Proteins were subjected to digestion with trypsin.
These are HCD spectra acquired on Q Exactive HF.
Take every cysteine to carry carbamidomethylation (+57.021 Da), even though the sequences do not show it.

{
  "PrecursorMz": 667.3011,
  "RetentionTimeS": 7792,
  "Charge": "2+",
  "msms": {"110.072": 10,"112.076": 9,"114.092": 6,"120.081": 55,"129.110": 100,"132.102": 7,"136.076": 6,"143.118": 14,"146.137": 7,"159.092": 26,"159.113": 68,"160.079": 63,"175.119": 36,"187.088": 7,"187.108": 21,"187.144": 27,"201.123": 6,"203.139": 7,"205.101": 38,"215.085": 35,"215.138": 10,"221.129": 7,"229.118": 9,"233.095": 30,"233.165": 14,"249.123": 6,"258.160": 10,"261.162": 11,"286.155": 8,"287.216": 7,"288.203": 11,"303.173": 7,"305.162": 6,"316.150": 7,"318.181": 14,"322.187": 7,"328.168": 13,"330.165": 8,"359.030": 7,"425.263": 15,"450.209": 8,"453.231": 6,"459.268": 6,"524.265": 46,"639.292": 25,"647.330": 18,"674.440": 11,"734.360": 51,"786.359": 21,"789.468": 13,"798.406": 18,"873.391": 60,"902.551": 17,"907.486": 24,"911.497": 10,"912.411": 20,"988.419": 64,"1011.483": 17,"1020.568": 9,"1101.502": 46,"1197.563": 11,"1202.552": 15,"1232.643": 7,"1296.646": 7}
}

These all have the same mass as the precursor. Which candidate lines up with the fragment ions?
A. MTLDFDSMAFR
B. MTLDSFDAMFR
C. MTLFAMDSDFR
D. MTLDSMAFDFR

Select B (MTLDSFDAMFR). Matches (b and y ions) = 8 for A, 11 for B, 6 for C and 9 for D.

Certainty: 99%
Interpreted peaks: y1 (175.119), y2 (322.187), y3 (453.231), y4 (524.265), y5 (639.292), y6 (786.359), y7 (873.391), y8 (988.419), y9 (1101.502), y10 (1202.552), b2 (233.095), y2-NH3 (305.162), b2-H2O (215.085), b3-H2O (328.168), a2 (205.101), a3 (318.181), int. TL-CO (187.144), int. LD-CO (201.123), int. TL (215.138), int. LD (229.118), int. LDS (316.150), int. TLD (330.165), imm F (120.081)